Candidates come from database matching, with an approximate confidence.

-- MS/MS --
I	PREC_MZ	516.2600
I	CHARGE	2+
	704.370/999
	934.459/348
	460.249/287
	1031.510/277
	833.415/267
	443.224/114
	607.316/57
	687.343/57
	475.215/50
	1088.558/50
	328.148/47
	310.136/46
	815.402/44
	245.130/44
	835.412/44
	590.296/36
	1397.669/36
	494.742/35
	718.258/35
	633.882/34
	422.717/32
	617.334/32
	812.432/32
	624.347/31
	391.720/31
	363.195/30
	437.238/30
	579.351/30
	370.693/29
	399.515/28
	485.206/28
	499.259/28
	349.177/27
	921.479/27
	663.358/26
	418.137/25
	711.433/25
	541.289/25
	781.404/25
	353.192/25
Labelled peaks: y3 +TSR = 363.195, y4 +P = 460.249, y5 +F = 607.316, y6 +P = 704.370, y7 +E = 833.415, y8 +T = 934.459, b3 +PTE = 328.148, y4-NH3 = 443.224, y5-NH3 = 590.296, y6-NH3 = 687.343, y7-H2O = 815.402, b3-H2O = 310.136, precursor = 1031.510, internal TEPF = 475.215
Rank 1: PTEPFPTSR
Assignment confidence: near certain, 99%
Alternative assignments: none in contention
PTMs: none; Calculated monoisotopic mass: 1030.5084 Da; Error: -2.8 ppm; Protein match: RNA helicase aquarius (Aqr, Q8CFQ3); Protein's organism: Mus musculus; Observed mass: 1030.505 Da; Peptide ends: one end was not made by the enzyme; Order not shown by the fragments: T7-R9

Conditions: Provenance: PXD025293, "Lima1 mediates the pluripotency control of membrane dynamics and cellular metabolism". The sample was obtained from Mus musculus. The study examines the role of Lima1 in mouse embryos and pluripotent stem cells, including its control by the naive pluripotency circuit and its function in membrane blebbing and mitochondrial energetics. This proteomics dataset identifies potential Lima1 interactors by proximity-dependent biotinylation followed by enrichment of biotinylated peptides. Experimental condition: treatment: proximity-dependent biotinylation of Lima1 interactors; extract: anti-biotin antibody enrichment of biotinylated peptides. Protein cleavage by trypsin. What were the spectra measured on? timsTOF Pro. Charge deconvolution was applied to those fragments whose charge was readable.